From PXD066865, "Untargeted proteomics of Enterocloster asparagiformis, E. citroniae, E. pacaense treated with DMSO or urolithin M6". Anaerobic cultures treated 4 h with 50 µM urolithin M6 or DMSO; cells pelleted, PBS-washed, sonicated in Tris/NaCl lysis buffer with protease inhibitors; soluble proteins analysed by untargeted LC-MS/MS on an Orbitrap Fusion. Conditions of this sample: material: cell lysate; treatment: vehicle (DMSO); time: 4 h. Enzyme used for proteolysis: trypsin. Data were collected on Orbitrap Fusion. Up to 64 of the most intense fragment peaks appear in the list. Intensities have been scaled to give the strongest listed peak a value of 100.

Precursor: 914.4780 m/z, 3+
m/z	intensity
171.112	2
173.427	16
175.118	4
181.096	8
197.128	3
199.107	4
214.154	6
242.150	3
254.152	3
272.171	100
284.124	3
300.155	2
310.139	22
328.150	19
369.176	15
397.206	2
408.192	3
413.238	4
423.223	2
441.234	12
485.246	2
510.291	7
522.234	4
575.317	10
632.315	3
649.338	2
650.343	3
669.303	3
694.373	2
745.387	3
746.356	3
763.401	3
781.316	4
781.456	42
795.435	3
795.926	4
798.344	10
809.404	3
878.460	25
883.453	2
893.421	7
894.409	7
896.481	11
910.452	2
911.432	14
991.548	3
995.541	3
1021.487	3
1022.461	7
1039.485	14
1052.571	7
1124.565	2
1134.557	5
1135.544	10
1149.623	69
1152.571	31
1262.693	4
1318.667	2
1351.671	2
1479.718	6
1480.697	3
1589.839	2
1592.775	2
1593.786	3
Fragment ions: 175.118: y1 +R, 272.171: y2 +P, 781.456: y7, 896.481: y8 +D, 995.541: y9 +V, 1052.571: y10 +G, 1149.623: y11 +P, 575.317: y11 2+, 1262.693: y12 +L, 1589.839: y15 +PTE, 795.435: y15 2+, 242.150: b2 +QL, 649.338: b5 +PYF, 910.452: b7 +NF, 1039.485: b8 +E, 1152.571: b9 +I, 1479.718: b12 +PTE, 1592.775: b13 +L, 878.460: y8-H2O, 485.246: b4-NH3, 632.315: b5-NH3, 746.356: b6-NH3, 893.421: b7-NH3, 1021.487: b8-H2O, 1022.461: b8-NH3, 1134.557: b9-H2O, 1135.544: b9-NH3, 214.154: a2, 171.112: PT-CO internal, 181.096: PT-H2O internal, 199.107: PT internal, 254.152: PGV internal, 284.124: DPA internal, 310.139: PTE-H2O internal, 328.150: PTE internal, 369.176: PGVD internal, 397.206: ELPG internal, 408.192: PYF internal, 413.238: AILD internal, 441.234: EIPT internal, 510.291: PAILD internal, 522.234: PYFN internal, 669.303: PYFNF internal, 798.344: PYFNFE internal, 1593.786: b13 isotope
Likeliest peptide: QLPYFNFEIPTELPGVDPAILDPR - 99%
Mods: none
Error: +0.3 ppm
Matched intensity: 87%
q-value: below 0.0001
Measured neutral mass: 2740.412 Da